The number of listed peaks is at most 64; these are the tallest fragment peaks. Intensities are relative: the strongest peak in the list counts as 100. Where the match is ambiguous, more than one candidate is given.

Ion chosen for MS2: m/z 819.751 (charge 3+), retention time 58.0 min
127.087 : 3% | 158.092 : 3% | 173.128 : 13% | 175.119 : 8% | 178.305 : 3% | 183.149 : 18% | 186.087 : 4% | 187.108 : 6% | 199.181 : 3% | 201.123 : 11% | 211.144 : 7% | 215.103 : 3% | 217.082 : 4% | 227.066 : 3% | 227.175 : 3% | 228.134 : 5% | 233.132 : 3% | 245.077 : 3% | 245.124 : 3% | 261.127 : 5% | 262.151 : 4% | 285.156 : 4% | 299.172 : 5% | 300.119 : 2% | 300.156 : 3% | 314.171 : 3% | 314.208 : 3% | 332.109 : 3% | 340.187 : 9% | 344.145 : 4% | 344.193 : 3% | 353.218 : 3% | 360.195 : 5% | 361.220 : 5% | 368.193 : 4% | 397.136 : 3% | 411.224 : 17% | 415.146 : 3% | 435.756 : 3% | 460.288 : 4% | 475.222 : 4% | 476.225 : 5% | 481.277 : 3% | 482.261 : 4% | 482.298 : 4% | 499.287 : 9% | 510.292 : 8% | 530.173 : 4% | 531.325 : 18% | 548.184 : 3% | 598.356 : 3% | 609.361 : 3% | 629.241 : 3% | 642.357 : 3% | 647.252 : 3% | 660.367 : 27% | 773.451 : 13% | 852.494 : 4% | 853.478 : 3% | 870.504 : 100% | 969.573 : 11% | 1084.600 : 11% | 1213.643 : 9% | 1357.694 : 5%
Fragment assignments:
  158.092 y1-NH3
  173.128 a2
  175.119 y1
  183.149 internal PI-CO
  186.087 internal NA
  187.108 internal VD-CO
  199.181 internal LI-CO
  201.123 b2
  211.144 internal PI
  215.103 internal VD
  217.082 internal DT
  227.066 internal ED-H2O
  227.175 internal LI
  228.134 internal IN
  245.077 internal ED
  245.124 y2-NH3
  262.151 y2
  285.156 internal NAV
  299.172 internal INA
  300.156 internal IDA
  314.208 b3
  332.109 internal DDT
  344.145 internal DVE
  411.224 b4-NH3
  435.756 y8++
  481.277 b5-H2O
  482.261 b5-NH3
  499.287 b5
  598.356 b6
  609.361 internal PIDAVI
  642.357 y6-H2O
  660.367 y6
  773.451 y7
  852.494 y8-H2O
  853.478 y8-NH3
  870.504 y8
  969.573 y9
  1084.600 y10
  1213.643 y11
Hits:
1. SLINAVDDTTDVEDVPIDAVISR (probable)
PTMs: none
Monoisotopic mass: 2456.2282 Da
Intensity explained: 75%
Bond coverage: 12 of 22
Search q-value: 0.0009
Observed mass: 2456.231 Da

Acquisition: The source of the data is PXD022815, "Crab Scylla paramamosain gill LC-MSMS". Material from Scylla paramamosain was analysed. Enzymatic digestion was performed using trypsin. Which instrument and fragmentation? Orbitrap Fusion Lumos and HCD.